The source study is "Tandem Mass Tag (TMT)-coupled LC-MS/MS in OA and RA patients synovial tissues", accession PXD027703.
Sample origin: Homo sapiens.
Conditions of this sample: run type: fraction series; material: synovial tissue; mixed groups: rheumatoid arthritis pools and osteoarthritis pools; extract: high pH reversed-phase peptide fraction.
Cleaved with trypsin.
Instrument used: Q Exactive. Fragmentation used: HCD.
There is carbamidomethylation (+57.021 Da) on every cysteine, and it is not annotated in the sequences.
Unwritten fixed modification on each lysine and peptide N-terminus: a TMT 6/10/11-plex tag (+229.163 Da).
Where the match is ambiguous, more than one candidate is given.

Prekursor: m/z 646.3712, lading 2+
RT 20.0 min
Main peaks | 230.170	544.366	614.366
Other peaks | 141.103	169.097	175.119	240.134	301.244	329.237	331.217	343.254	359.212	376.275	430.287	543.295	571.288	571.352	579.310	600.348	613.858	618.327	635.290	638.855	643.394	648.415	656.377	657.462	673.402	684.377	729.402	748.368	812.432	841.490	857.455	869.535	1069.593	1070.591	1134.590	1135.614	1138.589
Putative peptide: EM(ox)ELPAK
Conf.: 98%
Could also be: none
Monoisotopic mass: 1290.7259 Da | Mass error: +1.5 ppm | Share of listed intensity explained: 33% | Backbone bonds with an ion: 4 of 6 | Protein: Plectin (PLEC, Q15149) | Residues: 463-469 | Order taken from the database: M2-E3, P5-A6
Fragment matches:
mz,ion
376.275,y1
544.366,y3
359.212,b1
635.290,b3
748.368,b4
430.287,y2-NH3
571.288,b3-CH4SO
684.377,b4-CH4SO
331.217,a1
230.170,intact tag